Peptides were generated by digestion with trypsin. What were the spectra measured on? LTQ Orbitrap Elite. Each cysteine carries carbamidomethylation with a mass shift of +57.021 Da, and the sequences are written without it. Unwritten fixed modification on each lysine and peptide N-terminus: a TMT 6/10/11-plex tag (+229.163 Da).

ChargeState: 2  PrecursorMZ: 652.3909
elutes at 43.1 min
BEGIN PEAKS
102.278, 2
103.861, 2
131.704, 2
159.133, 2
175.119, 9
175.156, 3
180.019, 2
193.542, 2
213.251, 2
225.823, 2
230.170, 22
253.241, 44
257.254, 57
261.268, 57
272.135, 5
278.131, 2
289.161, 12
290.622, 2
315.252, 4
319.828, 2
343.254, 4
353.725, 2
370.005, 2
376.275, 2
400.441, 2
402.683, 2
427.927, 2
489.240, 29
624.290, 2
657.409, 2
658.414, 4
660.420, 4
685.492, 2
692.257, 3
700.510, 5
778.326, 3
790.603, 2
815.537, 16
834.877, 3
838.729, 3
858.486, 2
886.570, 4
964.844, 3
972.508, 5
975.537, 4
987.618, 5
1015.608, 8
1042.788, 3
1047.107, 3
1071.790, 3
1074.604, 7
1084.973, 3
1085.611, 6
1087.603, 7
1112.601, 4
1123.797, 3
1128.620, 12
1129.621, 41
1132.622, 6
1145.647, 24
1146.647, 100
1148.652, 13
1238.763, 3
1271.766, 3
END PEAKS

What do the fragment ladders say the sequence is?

For the precursor at m/z 652.3909 in charge state 2+, the neutral mass is 1302.767 Da.

Start at 19.018 (water plus a proton) and follow the y series from the C-terminus:
y1 175.119: +156.101 = R
y2 289.161: +114.042 = N
y4 489.240: +200.079 = possibly A + E
MH+ - last y ion: 814.53 = an unassigned stretch

b ladder, read from the N-terminal end, beginning with a proton (1.007):
b1 343.254: +342.247 = L/I with the terminal +229.16
b2 700.510: +357.256 = K(+229.16)
b3 815.537: +115.027 = D
b4 886.570: +71.033 = A
b5 1015.608: +129.038 = E
Difference between MH+ less water and the last b ion: 270.16 = possibly N + R

The spectrum matches LKDAENR, whose calculated mass is 1302.766 Da. Telling L from I takes more than these masses.

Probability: 98%
Fragment annotation: 175.119: y(1), 230.170: cleaved tag, 272.135: y(2)-17, 289.161: y(2), 343.254: b(1), 489.240: y(4), 700.510: b(2), 815.537: b(3), 886.570: b(4), 987.618: a(5), 1015.608: b(5)